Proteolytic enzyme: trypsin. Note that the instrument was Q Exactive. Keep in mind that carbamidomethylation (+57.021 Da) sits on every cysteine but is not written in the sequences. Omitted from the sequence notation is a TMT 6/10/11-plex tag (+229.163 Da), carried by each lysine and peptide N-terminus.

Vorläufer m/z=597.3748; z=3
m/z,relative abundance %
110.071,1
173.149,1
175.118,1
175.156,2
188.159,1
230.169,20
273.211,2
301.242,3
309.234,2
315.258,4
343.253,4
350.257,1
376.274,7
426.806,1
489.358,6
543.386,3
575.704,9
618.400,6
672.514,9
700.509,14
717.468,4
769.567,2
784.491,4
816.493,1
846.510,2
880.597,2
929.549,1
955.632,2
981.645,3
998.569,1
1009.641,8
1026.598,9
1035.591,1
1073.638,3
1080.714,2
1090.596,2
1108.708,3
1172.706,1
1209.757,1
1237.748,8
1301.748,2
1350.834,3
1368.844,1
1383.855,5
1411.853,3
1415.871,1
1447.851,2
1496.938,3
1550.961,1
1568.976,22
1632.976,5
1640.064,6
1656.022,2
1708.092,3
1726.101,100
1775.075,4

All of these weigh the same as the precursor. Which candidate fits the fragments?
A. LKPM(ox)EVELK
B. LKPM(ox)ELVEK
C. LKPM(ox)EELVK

A = LKPM(ox)EVELK. Matches (b and y ions) = 12 for A, 8 for B and 8 for C.

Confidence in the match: very strong, 99%
Fragment assignments:
- intact tag, 230.169
- b2, 700.509
- a2, 672.514
- y7-CH4SO, 1026.598
- b5-CH4SO, 1009.641
- b7-CH4SO, 1237.748
- y1, 376.274
- y2, 489.358
- y3, 618.400
- y8-CH4SO, 1383.855
- b1, 343.253
- y4, 717.468
- a1, 315.258
- b6-CH4SO, 1108.708
- b5, 1073.638
- b8-CH4SO, 1350.834
- b4-CH4SO, 880.597
- b7, 1301.748
- y7, 1090.596
- y5, 846.510
- y8, 1447.851
- a3, 769.567
- b6, 1172.706
- y6-CH4SO, 929.549